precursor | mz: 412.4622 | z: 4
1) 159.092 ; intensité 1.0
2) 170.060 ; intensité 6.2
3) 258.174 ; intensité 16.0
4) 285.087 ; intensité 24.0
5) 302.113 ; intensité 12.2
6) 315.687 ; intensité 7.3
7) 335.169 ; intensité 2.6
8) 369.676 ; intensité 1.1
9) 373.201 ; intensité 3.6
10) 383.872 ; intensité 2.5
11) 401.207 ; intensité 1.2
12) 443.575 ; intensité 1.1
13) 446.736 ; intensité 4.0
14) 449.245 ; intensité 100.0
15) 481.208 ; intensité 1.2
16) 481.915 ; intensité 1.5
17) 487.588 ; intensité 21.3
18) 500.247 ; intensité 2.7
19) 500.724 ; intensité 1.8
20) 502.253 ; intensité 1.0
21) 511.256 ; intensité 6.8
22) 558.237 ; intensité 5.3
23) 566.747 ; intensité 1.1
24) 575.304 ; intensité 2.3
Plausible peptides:
1) WDPVKEFDDLARR: confident, 99%
Formula: C74H111N21O22
Calculated monoisotopic mass: 1645.8213 Da
Mass error: -0.9 ppm
Intensity explained: 82%
Cleavages seen: 8 of 12
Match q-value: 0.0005
Precursor neutral mass: 1645.820 Da
Stretches of unproven order: P3-V4, L10-R13
Annotation: immonium W = 159.092, y(4)^2 = 258.174, b(2) = 302.113, y(5)^2 = 315.687, b(6)-NH3^2 = 369.676, y(6)^2 = 373.201, y(9)^3 = 383.872, y(7)^2 = 446.736, y(11)^3 = 449.245, y(12)^3 = 487.588, b(8)-NH3^2 = 500.724, y(8)-H2O^2 = 502.253, y(8)^2 = 511.256, b(9)-NH3^2 = 558.237, b(9)^2 = 566.747, y(9)^2 = 575.304

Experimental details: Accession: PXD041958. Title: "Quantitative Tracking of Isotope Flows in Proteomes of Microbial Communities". Sample details: organism: acid mine drainage microbial community; material: biofilm; time: time point 0; setting: laboratory bioreactor, 40 °C, aerobic. Proteolytic enzyme: trypsin. Fragmentation: CID; instrument: LTQ Orbitrap Velos.